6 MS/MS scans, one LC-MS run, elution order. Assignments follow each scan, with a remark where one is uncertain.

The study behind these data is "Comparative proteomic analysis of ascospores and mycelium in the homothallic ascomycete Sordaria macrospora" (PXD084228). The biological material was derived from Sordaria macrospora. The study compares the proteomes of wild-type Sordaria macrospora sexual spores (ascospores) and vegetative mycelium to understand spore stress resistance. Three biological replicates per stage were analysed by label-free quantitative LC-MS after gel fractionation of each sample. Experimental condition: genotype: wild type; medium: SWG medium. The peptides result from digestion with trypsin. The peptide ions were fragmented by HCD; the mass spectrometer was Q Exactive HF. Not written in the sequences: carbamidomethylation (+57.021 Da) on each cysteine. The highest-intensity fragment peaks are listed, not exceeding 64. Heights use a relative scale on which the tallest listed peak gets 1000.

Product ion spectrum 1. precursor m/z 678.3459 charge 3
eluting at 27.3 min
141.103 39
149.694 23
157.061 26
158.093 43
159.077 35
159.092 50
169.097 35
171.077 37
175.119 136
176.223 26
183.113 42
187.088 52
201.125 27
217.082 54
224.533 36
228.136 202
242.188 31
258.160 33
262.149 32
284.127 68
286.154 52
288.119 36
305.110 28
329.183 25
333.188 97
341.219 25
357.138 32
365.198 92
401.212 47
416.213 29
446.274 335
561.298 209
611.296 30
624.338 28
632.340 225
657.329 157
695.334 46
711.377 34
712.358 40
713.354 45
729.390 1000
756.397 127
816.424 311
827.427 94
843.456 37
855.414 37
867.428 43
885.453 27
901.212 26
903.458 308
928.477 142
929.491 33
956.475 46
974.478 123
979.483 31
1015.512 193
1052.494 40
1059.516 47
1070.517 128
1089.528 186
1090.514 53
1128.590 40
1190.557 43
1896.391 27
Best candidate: LKDTASNLTN(deam)ASSPADLASR
Confidence: high
Theoretical neutral mass: 2032.0073 Da | Error: +4.2 ppm
Peak labels: 141.103 internal PA-CO; 158.093 y1-NH3; 159.077 internal AS; 169.097 internal PA; 175.119 y1; 217.082 internal DT; 228.136 internal NL; 242.188 b2; 262.149 y2; 284.127 internal PAD; 288.119 internal DTA; 329.183 internal NLT; 333.188 y3; 365.198 y7++; 416.213 internal KDTA; 446.274 y4; 561.298 y5; 632.340 y6; 711.377 y7-H2O; 712.358 b7-H2O; 713.354 b7-NH3; 729.390 y7; 816.424 y8; 843.456 b8; 885.453 y9-H2O; 903.458 y9; 956.475 y10-H2O; 974.478 y10; 1059.516 b10; 1089.528 y11; 1190.557 y12

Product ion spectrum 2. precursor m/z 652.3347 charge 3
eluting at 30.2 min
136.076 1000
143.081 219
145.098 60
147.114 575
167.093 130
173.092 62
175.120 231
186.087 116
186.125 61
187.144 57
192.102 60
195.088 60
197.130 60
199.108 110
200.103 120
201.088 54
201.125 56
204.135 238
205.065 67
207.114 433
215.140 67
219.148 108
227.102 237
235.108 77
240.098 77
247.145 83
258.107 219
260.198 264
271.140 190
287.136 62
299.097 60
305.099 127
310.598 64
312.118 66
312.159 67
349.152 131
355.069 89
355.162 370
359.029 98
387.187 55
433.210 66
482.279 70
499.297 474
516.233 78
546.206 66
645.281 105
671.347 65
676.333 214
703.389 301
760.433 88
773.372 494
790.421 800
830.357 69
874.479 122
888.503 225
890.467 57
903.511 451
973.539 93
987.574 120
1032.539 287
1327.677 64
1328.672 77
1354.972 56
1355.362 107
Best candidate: M(ox)GGHFVQGHVDTVAEIIK at M+1
Confidence: medium
Peak labels: 147.114 y1; 187.144 y3++; 205.065 b2; 260.198 y2; 546.206 b5; 645.281 b6; 830.357 b8; 888.503 y8; 987.574 y9

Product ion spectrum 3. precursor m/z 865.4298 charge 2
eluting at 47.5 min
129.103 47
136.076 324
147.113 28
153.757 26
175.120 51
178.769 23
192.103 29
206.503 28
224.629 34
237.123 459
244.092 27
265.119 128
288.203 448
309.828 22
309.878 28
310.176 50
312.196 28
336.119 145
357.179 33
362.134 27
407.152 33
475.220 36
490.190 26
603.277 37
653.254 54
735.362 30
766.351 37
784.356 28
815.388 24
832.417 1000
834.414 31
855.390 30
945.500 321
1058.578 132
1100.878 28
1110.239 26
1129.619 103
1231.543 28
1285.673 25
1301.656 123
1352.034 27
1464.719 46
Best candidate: TYYGDALLPSGTSDIR at M+1
Confidence: high
Theoretical neutral mass: 1727.8366 Da
Peak labels: 136.076 immonium Y; 175.120 y1; 237.123 a2; 244.092 internal GDA; 265.119 b2; 288.203 y2; 336.119 internal YGD; 357.179 internal GDAL; 653.254 b6-H2O; 735.362 y7; 784.356 b7; 815.388 y8-NH3; 832.417 y8; 945.500 y9; 1058.578 y10; 1129.619 y11; 1301.656 y13; 1464.719 y14

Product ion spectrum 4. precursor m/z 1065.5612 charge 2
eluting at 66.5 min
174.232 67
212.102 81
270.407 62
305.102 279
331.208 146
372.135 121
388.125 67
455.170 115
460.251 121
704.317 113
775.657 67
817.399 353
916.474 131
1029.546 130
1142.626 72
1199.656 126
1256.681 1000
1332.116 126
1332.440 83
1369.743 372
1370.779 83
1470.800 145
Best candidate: VSTPGGCTIGGLLVLEDEGVR at M+1
Confidence: high
Theoretical neutral mass: 2128.0834 Da
Peak labels: 212.102 internal PGG; 331.208 y3; 460.251 y4; 704.317 y6; 817.399 y7; 916.474 y8; 1029.546 y9; 1142.626 y10; 1199.656 y11; 1256.681 y12; 1369.743 y13; 1470.800 y14

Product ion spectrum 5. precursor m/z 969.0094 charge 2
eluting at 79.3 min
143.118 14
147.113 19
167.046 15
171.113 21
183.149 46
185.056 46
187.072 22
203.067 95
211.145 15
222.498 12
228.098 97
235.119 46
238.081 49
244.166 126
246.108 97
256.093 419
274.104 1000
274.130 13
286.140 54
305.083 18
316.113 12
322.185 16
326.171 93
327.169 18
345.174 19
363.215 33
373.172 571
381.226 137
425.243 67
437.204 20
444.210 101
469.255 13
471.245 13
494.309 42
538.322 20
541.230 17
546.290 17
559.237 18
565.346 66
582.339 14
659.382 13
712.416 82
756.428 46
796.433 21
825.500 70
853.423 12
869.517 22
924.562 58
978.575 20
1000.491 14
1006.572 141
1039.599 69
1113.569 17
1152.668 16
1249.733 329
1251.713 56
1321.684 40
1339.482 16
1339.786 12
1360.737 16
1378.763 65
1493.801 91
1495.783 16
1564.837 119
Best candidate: (fo)-SSAVADEPIDVLFALHPK
Confidence: fairly high
Theoretical neutral mass: 1935.9942 Da | Error: +5.2 ppm
Peak labels: 143.118 internal AV-CO; 147.113 y1; 171.113 internal AV; 183.149 internal PI-CO; 185.056 b2-H2O; 187.072 internal AD; 203.067 b2; 211.145 internal PI; 235.119 internal HP; 244.166 y2; 246.108 a3; 256.093 b3-H2O; 274.104 b3; 286.140 internal VAD; 316.113 internal ADE; 326.171 internal PID; 363.215 y3-H2O; 373.172 b4; 381.226 y3; 425.243 internal PIDV; 444.210 b5; 469.255 internal FALH; 494.309 y4; 538.322 internal PIDVL; 541.230 b6-H2O; 559.237 b6; 565.346 y5; 712.416 y6; 825.500 y7; 924.562 y8; 1039.599 y9; 1249.733 y11; 1378.763 y12; 1493.801 y13; 1564.837 y14

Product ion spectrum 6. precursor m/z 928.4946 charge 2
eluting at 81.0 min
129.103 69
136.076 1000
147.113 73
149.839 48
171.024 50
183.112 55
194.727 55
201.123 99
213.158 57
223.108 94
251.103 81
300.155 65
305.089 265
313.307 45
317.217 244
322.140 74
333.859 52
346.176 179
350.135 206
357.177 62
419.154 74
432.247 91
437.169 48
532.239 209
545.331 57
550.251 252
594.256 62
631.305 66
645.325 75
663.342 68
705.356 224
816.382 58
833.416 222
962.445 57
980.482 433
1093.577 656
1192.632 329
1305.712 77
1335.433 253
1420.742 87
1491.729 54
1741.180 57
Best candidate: LSYADLVLFQCLDGLK at M+1
Confidence: high
Theoretical neutral mass: 1853.9597 Da
Peak labels: 129.103 y1-H2O; 136.076 immonium Y; 147.113 y1; 183.112 b2-H2O; 201.123 b2; 213.158 internal LV; 223.108 internal SY-CO; 251.103 internal SY; 300.155 internal ADL; 317.217 y3; 322.140 internal SYA; 346.176 b3-H2O; 350.135 internal YAD; 432.247 y4; 437.169 internal SYAD; 532.239 b5-H2O; 545.331 y5; 550.251 b5; 645.325 b6-H2O; 663.342 b6; 705.356 y6; 816.382 y7-NH3; 833.416 y7; 980.482 y8; 1093.577 y9; 1192.632 y10; 1305.712 y11; 1420.742 y12